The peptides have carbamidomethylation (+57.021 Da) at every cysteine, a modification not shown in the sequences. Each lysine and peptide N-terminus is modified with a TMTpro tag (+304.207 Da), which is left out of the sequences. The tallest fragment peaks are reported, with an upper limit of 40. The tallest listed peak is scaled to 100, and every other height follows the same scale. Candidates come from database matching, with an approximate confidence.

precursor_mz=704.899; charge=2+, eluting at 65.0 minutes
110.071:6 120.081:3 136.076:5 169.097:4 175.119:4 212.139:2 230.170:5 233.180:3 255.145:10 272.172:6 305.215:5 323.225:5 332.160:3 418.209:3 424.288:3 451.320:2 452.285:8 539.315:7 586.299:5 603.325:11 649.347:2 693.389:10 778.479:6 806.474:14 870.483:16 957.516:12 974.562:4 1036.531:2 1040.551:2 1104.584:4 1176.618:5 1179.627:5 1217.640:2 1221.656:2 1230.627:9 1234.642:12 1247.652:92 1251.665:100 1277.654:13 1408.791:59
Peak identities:
y1: 175.12
y2: 272.17
y5: 603.33
y8: 870.48
y9: 957.52
b1: 452.29
b2: 539.32
b4: 693.39
b5: 806.47
b7: 974.56
y2-17: 255.15
y3-17: 418.21
y5-17: 586.30
a1: 424.29
a5: 778.48
parent: 1408.79
int(PAY): 332.16
Imm-F: 120.08
Imm-Y: 136.08
intact tag: 305.22
Candidate sequences:
* FSPGIPAYPR | near certain
PTMs: only the fixed ones; Molecular formula: C61[13C]7H102N14[15N]2O16; Calculated mass: 1407.7835 Da; Matched intensity: 41%; Bonds covered: 7 of 9; Species: Rattus norvegicus; Neutral mass: 1407.783 Da; Order taken from the database: P3-G4, P6-A7

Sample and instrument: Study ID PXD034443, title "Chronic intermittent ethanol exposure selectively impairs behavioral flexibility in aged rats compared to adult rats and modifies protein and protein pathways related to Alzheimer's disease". Taxonomy: Rattus norvegicus. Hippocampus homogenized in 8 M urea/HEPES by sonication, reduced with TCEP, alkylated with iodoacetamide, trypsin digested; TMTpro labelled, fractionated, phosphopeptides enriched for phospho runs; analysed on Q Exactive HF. Recorded for this sample: material: hippocampus; time: aged (70 weeks old at start); tmt mix: ethanol gavage and water gavage rats; fraction: 13. Proteolytic enzyme: trypsin. Instrument of acquisition: Q Exactive HF.